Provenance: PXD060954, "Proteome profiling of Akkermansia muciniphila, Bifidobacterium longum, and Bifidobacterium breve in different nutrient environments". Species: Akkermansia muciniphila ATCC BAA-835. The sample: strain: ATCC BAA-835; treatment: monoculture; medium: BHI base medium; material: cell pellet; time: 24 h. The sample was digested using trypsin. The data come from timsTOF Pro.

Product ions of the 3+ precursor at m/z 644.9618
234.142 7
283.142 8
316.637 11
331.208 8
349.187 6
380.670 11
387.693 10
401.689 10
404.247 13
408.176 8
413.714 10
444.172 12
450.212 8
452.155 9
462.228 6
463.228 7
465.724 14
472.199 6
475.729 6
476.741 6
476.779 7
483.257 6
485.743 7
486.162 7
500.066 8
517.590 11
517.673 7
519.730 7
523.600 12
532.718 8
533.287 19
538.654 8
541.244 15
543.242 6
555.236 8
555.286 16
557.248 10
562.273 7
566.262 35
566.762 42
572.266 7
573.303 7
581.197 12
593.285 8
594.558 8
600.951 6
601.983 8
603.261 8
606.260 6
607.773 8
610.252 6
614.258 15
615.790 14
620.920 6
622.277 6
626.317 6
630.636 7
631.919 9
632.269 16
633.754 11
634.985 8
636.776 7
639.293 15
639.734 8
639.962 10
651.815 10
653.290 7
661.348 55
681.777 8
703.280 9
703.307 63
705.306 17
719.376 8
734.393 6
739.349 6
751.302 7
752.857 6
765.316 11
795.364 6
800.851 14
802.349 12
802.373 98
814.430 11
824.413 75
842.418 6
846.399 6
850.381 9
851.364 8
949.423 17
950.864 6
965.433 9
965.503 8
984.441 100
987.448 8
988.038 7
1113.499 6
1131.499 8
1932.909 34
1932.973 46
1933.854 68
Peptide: MKDADAAVFC(cam)YQEVASK
Match confidence: near certain
Modified residues: carbamidomethylation on C10 | Theoretical neutral mass: 1931.8757 Da | Precursor error: -6.3 ppm | Intensity explained: 48% | Bond coverage: 9 of 16 | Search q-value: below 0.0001 | Protein match: Tetratricopeptide TPR_2 repeat protein (Amuc_0610, B2UPH0) | Location: 277-293 | Residues whose order the peaks leave open: M1-A6, V14-A15, S16-K17
Assigned peaks: {"234.14": "y2 +SK", "404.25": "y4 +VA", "533.29": "y5 +E", "661.35": "y6 +Q", "824.41": "y7 +Y", "984.44": "y8 +C(cam)", "1131.50": "y9 +F", "566.26": "y9++", "615.79": "y10++ +V", "632.27": "b6", "316.64": "b6++", "703.31": "b7 +A", "802.37": "b8 +V", "401.69": "b8++", "949.42": "b9 +F", "555.24": "b10++ +C(cam)", "636.78": "b11++ +Y", "765.32": "b13++ +QE", "850.38": "b15++ +VA", "1113.50": "y9-H2O", "557.25": "y9-H2O++", "614.26": "b6-H2O", "639.29": "precursor-NH3+++", "452.16": "int C(cam)YQ", "581.20": "int C(cam)YQE", "566.76": "y9++ M+1"}